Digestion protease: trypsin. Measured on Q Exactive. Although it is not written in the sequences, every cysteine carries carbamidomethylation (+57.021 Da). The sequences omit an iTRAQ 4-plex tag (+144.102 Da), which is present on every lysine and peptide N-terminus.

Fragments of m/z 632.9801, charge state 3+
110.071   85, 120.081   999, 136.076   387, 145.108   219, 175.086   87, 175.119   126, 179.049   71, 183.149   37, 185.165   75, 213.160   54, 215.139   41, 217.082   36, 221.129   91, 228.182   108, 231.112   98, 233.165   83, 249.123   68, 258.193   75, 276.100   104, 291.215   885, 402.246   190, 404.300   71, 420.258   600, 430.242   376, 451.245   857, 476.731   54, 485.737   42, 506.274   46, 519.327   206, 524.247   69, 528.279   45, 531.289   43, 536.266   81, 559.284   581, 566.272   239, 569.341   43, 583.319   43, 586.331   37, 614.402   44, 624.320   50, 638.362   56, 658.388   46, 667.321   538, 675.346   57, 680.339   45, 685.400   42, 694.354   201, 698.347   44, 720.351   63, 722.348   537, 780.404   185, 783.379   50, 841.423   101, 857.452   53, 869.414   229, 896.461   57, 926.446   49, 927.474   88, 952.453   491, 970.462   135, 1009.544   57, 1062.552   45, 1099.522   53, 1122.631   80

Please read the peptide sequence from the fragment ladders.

The precursor's neutral mass is 1895.918 Da, given m/z 632.9801 and charge 3+.

Reading from the C-terminal end, the y series starts at water plus a proton (19.018):
y1 291.215: +272.197 = K(+144.10)
y2 451.245: +160.030 = C(+57.02)
y3 566.272: +115.027 = D
y4 667.321: +101.049 = T
y5 780.404: +113.083 = L/I
y6 927.474: +147.070 = F
From the last y ion to the intact peptide (MH+): 969.45 = residues not identified by this step

b-ion ladder, read starting at the N-terminus, from a single proton (1.007):
b1 258.193: +257.186 = L/I with the terminal +144.10
b3 430.242: +172.049 = perhaps D + G (order unknown)
b4 559.284: +129.042 = E
b5 722.348: +163.064 = Y
b6 869.414: +147.066 = F
b7 970.462: +101.048 = T

These steps get as far as L{172.049}EYFTFLTDCK, leaving the gaps open. Mass does not tell L from I, so L stands for either.

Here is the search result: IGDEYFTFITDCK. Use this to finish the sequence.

- GD: calculated 172.048, observed 172.049
Total: 1895.922 Da calculated, 1895.918 Da from the precursor.

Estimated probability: 0.99
Interpreted peaks: 120.081 (immonium F) | 291.215 (y1) | 451.245 (y2) | 559.284 (b4) | 667.321 (y4) | 722.348 (b5) | 952.453 (b7-H2O) | 136.076 (immonium Y) | 430.242 (b3) | 566.272 (y3) | 869.414 (b6) | 145.108 (intact tag) | 694.354 (a5) | 402.246 (a3) | 780.404 (y5) | 970.462 (b7) | 841.423 (a6) | 231.112 (int FT-H2O) | 221.129 (int FT-CO) | 927.474 (y6) | 258.193 (b1) | 249.123 (int FT) | 1099.522 (b8-H2O) | 531.289 (a4) | 215.139 (int IT) | 217.082 (int TD)